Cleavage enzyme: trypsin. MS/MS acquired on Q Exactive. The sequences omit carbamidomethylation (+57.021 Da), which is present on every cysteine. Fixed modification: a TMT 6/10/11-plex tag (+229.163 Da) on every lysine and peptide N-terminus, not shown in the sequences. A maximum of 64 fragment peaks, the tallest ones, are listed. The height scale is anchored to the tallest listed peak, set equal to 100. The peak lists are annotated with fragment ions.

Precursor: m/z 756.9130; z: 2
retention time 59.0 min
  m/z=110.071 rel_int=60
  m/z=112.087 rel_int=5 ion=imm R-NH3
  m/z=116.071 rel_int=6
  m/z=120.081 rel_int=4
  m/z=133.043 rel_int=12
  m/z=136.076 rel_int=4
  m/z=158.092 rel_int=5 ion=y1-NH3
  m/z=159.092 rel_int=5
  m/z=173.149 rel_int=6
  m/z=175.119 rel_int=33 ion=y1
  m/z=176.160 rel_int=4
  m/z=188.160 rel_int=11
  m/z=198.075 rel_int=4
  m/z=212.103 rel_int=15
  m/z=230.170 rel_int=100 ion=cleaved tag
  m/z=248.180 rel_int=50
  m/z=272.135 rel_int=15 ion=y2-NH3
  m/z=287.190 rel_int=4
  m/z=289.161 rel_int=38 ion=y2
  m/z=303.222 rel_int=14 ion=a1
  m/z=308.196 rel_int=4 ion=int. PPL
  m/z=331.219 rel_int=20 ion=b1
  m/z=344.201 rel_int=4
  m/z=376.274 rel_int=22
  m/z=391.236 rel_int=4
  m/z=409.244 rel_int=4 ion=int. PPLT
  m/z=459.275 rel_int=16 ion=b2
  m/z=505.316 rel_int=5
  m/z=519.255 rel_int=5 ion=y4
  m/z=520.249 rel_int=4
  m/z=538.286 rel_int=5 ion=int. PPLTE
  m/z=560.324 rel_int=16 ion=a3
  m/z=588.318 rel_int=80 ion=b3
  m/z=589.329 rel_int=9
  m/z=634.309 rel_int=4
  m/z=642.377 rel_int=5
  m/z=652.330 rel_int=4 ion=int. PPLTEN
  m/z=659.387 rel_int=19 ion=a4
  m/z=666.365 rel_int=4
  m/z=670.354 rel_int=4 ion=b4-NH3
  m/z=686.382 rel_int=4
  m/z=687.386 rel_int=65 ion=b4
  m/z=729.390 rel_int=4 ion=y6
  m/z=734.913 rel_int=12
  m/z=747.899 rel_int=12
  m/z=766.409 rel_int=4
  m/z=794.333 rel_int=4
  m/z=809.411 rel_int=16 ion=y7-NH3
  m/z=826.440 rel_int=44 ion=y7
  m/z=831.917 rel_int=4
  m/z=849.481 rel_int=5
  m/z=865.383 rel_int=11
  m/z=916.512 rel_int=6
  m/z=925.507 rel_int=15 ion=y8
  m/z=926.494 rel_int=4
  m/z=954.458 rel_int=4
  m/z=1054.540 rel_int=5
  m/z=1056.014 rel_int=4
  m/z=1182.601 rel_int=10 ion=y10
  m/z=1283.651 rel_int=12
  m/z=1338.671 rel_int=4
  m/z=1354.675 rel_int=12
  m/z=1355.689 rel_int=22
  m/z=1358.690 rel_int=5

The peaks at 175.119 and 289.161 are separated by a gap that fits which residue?
Measured gap 114.042 versus residue mass 114.043: a match to asparagine (N).

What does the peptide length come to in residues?
The peptide is 11 residues long.

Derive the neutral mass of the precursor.
In daltons, 1511.811, from (m/z − 1.00728) × 2.

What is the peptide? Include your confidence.
TQEVPPLTENR
How sure: near certain, 99%
Next best: -

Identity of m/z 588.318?
m/z 588.318 is identified as b3, representing the first 3 residues (TQE), charge 1+.

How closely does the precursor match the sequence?
A theoretical m/z of 756.9146 puts the error at -2.1 ppm.